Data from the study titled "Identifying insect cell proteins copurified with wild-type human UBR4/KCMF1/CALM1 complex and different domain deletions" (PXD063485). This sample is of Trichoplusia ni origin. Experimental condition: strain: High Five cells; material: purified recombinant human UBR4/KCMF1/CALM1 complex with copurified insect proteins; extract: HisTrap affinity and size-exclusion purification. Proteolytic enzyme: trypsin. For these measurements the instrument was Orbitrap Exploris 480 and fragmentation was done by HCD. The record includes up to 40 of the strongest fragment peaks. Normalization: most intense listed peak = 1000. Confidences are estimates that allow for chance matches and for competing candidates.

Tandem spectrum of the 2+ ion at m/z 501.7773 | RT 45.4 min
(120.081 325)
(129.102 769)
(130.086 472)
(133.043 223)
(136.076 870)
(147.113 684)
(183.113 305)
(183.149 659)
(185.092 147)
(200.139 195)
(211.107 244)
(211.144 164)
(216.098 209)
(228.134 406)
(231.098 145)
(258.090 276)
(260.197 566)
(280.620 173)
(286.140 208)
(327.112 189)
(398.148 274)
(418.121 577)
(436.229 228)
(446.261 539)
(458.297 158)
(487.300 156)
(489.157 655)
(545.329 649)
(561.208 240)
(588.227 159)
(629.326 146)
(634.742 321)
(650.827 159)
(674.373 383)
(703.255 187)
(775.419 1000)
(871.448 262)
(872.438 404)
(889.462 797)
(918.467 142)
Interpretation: INTEVGELK (firm, 99%)
PTMs: none | Elemental formula: C43H75N11O16 | Intensity explained: 56% | Bond coverage: 7 of 8 | Observed mass: 1001.540 Da
Assigned peaks: 129.102 y1-H2O; 130.086 y1-NH3; 147.113 y1; 200.139 a2; 211.107 b2-NH3; 216.098 internal NT; 228.134 b2; 231.098 internal TE; 260.197 y2; 286.140 internal EVG; 436.229 y8-H2O^2+; 446.261 y4; 545.329 y5; 674.373 y6; 775.419 y7; 871.448 y8-H2O; 872.438 y8-NH3; 889.462 y8